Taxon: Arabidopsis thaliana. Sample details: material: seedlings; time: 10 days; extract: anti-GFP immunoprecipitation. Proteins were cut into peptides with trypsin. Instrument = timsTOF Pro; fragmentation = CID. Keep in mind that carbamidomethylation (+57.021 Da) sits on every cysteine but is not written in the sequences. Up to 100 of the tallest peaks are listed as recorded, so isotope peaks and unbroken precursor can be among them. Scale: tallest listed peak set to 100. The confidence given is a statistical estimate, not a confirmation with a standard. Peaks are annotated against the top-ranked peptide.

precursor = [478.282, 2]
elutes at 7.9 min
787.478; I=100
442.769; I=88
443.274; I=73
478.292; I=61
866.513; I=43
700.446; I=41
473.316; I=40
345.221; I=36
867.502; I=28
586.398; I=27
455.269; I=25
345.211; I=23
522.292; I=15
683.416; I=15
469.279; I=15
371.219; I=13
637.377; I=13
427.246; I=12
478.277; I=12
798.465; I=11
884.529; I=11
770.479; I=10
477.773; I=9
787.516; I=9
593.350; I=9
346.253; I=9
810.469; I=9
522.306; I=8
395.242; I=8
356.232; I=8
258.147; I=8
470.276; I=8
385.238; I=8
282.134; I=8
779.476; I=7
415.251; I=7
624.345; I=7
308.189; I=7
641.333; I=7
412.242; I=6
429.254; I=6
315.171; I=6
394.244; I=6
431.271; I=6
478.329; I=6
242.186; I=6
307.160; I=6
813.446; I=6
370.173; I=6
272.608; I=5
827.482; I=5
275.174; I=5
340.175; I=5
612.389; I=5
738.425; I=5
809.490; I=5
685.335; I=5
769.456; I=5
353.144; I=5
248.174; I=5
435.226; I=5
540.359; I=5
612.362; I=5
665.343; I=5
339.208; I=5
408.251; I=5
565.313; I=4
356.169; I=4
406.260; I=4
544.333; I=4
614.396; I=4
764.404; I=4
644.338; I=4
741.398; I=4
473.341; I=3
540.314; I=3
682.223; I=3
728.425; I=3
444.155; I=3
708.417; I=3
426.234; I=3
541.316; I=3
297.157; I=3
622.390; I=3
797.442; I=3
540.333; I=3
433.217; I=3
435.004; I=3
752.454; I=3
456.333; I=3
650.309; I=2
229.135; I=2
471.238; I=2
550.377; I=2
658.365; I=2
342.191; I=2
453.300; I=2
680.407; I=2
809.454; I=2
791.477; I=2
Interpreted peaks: 345.211: y3 +PTK, 473.316: y4 +K, 586.398: y5 +L, 700.446: y6 +N, 787.478: y7 +S, 394.244: y7^2, 884.529: y8 +P, 442.769: y8^2, 370.173: b4, 708.417: b7 +LKP, 809.454: b8 +T, 683.416: y6-NH3, 769.456: y7-H2O, 385.238: y7-H2O^2, 866.513: y8-H2O, 867.502: y8-NH3, 353.144: b4-NH3, 593.350: b6-H2O, 469.279: precursor-H2O^2, 297.157: int(SNL-H2O), 315.171: int(SNL), 356.232: int(NLK), 637.377: int(PSNLKP), 443.274: y8^2 iso1
Peptide: APSNLKPTK 99%
PTMs: none; Molecular formula: C42H74N12O13; Share of listed intensity explained: 53%; Bond coverage: 8 of 8; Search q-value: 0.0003; Order not shown by the fragments: none